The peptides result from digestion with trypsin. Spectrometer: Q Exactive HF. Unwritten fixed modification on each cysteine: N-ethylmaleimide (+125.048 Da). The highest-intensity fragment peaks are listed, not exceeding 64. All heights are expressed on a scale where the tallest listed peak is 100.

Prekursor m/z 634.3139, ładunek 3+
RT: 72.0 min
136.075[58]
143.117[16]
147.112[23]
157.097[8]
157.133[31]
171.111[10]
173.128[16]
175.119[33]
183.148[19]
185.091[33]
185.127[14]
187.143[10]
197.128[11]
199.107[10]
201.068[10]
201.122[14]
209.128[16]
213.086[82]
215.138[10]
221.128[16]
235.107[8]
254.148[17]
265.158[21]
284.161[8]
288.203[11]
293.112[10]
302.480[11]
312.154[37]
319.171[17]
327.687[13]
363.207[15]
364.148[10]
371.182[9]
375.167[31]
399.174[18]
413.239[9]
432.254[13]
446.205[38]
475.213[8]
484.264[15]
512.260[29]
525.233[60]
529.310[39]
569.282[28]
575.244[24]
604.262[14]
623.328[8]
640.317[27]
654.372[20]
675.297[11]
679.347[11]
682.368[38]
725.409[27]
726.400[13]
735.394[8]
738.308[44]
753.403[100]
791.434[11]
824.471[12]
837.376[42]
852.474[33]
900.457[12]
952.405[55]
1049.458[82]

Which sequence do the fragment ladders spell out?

The neutral mass of the precursor (m/z 634.3139, 3+) is 1899.920 Da.

In the y series, reading runs from the C-terminus and begins at water plus a proton (19.018):
y1 147.112: +128.094 = K
y2 375.167: +228.055 = C(+125.05)
y3 446.205: +71.038 = A
y4 575.244: +129.039 = E
y5 738.308: +163.064 = Y
y6 837.376: +99.068 = V
y7 952.405: +115.029 = D
y8 1049.458: +97.053 = P
Taking the last y ion from MH+ leaves 851.47 = a gap of unknown composition

b series, read from the N-terminus, starting from a proton (1.007):
b? 399.174: +398.167 = a gap of unknown composition
b? 512.260: +113.086 = L/I
b? 569.282: +57.022 = G
b? 682.368: +113.086 = L/I
b? 753.403: +71.035 = A
b? 852.474: +99.071 = V

Reading, N- to C-terminus: <398.167>LGLAVPDVYEACK (unresolved stretches are given as masses). L = Leu or Ile.

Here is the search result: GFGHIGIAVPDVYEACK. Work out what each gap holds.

The gap of 398.167 is GFGH, calculated 398.170.
Peptide mass: 1899.919 Da (calculated).

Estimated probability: 99%
Labelled peaks:
753.403,b8
1049.458,y8
213.086,int. PD
525.233,y8^2+
136.075,Imm-Y
952.405,y7
738.308,y5
837.376,y6
446.205,y3
682.368,b7
312.154,int. VPD
185.091,int. PD-CO
852.474,b9
375.167,y2
157.133,int. IA-CO
512.260,b5
569.282,b6
725.409,a8
575.244,y4
147.112,y1
654.372,a7
399.174,b4
143.117,int. IG-CO
484.264,a5
185.127,int. IA
604.262,int. PDVYE
824.471,a9
197.128,int. VP
675.297,int. PDVYEA
364.148,int. YEA
171.111,int. IG
293.112,int. YE
371.182,a4
475.213,int. PDVY
735.394,b8-H2O